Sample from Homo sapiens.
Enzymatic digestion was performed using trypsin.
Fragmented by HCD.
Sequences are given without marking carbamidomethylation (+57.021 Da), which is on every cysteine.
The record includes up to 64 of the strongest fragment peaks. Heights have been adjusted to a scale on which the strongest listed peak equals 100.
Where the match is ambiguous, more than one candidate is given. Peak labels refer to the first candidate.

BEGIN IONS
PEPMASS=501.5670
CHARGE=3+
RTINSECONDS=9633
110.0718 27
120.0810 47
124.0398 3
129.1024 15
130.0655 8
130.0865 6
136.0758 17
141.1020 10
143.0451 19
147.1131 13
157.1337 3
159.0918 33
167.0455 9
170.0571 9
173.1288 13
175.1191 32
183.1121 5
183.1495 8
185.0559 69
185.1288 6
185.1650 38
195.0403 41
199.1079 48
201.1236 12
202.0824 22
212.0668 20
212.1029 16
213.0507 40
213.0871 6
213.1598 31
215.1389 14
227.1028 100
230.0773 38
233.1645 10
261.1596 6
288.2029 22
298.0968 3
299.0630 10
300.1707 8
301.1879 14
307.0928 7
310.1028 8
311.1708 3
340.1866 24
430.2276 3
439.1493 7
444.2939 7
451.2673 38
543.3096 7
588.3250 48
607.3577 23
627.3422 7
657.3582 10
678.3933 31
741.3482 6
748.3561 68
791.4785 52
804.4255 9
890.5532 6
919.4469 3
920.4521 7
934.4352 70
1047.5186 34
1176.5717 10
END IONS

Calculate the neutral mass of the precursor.
Neutral mass = 3 × (m/z − 1.00728) = 1501.679 Da.

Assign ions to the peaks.
110.07 imm(H)
136.08 imm(Y)
159.09 imm(W)
175.12 y1
202.08 a2
212.07 b2-18
213.05 b2-17
230.08 b2
288.20 y2
310.10 b3-17
340.19 int. PEI
439.15 b4-17
451.27 y3
588.33 y4
748.36 y5
934.44 y6
1047.52 y7
1176.57 y8

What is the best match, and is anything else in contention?
DNPEIWCHYLR 99%

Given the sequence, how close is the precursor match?
Using the theoretical m/z of 501.5664, one obtains an error of +1.3 ppm.

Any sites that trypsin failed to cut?
No.

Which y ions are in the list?
y1, y2, y3, y4, y5, y6, y7 and y8.